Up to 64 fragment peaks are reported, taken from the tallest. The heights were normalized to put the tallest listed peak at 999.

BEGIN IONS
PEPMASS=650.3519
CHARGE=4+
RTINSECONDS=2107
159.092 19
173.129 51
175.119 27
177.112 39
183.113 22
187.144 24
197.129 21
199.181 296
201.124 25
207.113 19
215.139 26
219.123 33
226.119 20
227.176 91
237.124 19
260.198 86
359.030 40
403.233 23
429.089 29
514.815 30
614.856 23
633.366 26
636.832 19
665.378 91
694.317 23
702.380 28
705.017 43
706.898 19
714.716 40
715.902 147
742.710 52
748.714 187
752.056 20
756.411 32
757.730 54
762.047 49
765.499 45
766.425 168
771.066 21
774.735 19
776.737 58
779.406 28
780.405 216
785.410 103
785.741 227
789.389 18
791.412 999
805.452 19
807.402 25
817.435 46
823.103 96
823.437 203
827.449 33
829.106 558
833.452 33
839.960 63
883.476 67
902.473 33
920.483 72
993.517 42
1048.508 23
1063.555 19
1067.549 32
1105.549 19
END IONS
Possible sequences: {"ILTERGYSFTTTAEREIVRDIK": "99%"}
Elemental formula: C114H188N32O37
Calculated mass: 2597.3813 Da
Intensity explained: 64%
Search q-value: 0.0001
Residues whose order the peaks leave open: G6-Y7, A13-E14, R15-D20, I21-K22
Ion assignments: 260.198: y(2), 514.815: y(8) 2+, 614.856: y(10) 2+, 665.378: y(11) 2+, 715.902: y(12) 2+, 766.425: y(13) 2+, 839.960: y(14) 2+, 883.476: y(15) 2+, 993.517: y(17) 2+, 714.716: y(18) 3+, 757.730: y(19) 3+, 791.412: y(20) 3+, 829.106: y(21) 3+, 227.176: b(2), 833.452: b(7), 920.483: b(8), 1067.549: b(9), 780.405: b(20) 3+, 706.898: y(12)-H2O 2+, 902.473: b(8)-H2O, 199.181: a(2), 805.452: a(7), 187.144: internal-LT-CO, 197.129: internal-LT-H2O, 215.139: internal-LT

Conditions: The sample comes from Drosophila melanogaster. Recorded for this sample: material: ovary; genotype: transgenic Zucchini-TurboID; treatment: bait: Zucchini-TurboID; extract: streptavidin-enriched biotinylated peptides. The proteins were cleaved with trypsin. Which instrument and fragmentation? Orbitrap Eclipse and HCD.